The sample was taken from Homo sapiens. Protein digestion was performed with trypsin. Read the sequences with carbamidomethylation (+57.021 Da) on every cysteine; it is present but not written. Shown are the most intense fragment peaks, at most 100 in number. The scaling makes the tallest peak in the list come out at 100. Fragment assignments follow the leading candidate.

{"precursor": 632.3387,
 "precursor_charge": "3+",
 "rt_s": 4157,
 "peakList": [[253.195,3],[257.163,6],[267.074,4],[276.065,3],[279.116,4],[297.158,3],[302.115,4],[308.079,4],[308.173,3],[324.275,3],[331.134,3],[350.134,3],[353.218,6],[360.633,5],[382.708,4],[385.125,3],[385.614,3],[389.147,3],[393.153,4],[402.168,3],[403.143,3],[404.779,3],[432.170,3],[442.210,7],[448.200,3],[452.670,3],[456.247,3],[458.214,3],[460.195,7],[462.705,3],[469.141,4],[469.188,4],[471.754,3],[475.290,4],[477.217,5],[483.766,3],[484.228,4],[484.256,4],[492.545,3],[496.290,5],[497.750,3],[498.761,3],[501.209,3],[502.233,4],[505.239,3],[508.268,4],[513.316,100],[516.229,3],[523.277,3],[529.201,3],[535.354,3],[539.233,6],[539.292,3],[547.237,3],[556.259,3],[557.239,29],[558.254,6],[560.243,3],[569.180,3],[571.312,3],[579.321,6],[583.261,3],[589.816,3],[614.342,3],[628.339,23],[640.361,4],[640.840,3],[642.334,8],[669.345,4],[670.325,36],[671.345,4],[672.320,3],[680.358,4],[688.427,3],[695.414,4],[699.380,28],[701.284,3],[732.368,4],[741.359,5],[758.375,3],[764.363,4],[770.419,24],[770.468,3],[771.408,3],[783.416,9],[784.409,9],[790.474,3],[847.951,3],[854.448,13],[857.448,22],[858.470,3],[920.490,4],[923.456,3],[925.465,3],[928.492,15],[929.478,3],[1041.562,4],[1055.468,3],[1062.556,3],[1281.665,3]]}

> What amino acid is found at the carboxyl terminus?
Residue: arginine (R).

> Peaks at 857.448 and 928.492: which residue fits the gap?
The gap equals 71.044 and corresponds to alanine (A), which has a residue mass of 71.037.

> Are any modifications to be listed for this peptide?
No.

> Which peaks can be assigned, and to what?
  513.316 y4
  257.163 y4(2+)
  628.339 y5
  699.380 y6
  770.419 y7
  857.448 y8
  928.492 y9
  1041.562 y10
  353.218 b4
  741.359 b7
  854.448 b8
  496.290 y4-NH3
  389.147 int(LCD)
  442.210 int(PALC)
  502.233 int(LCDL)
  557.239 int(PALCD)
  670.325 int(PALCDL)

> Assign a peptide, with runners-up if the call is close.
* ALPALCDLLASAADPQIR | secure, 99%

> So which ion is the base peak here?
m/z 513.316 represents y4, namely the last 4 residues (PQIR), charge 1+.

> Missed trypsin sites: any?
There are none.

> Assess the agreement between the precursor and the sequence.
A theoretical m/z of 632.3400 puts the error at -2.1 ppm.